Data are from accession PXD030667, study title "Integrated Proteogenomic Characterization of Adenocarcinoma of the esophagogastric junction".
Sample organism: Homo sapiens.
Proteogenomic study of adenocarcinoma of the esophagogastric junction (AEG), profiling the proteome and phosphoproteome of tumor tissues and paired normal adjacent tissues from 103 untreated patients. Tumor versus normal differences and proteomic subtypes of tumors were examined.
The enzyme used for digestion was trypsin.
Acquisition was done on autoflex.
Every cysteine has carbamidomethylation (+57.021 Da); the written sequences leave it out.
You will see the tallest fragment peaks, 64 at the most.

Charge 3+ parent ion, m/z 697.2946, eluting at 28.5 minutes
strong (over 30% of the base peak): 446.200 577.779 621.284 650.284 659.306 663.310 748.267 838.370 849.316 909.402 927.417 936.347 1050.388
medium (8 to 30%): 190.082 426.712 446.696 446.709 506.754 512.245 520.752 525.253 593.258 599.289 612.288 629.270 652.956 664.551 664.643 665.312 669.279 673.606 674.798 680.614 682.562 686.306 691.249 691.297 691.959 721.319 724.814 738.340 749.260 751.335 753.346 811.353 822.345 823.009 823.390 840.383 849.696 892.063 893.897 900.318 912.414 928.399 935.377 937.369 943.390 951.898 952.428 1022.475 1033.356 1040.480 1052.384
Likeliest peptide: STPSHGSVSSLNSTGS(ph)LS(ph)PK
Confidence: 90%
Runners-up: nothing close
Mods: phosphorylation on S16 and phosphorylation on S18 | Chemical formula: C79H134N24O38P2 | Precursor mass error: -7.0 ppm | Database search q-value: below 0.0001 | From protein: Epidermal growth factor receptor substrate 15-like 1 (EPS15L1, Q9UBC2) | Position in protein: 238-257 | Protein's organism: Homo sapiens | Observed mass: 2088.862 Da
Annotated peaks:
* 520.752 = b11++
* 577.779 = b12++
* 593.258 = y5-H3PO4
* 612.288 = b13-H2O++
* 621.284 = b13++
* 650.284 = y6-H3PO4
* 663.310 = b14-NH3++
* 664.643 = prec-H3PO4+++
* 669.279 = y12++
* 691.249 = y5
* 691.297 = prec-H2O+++
* 748.267 = y6
* 751.335 = y7-H3PO4
* 753.346 = b8
* 838.370 = y8-H3PO4
* 840.383 = b9
* 849.316 = y7
* 909.402 = b10-H2O
* 927.417 = b10
* 936.347 = y8
* 952.428 = y9-H3PO4
* 1022.475 = b11-H2O
* 1033.356 = y9-NH3
* 1040.480 = b11
* 1050.388 = y9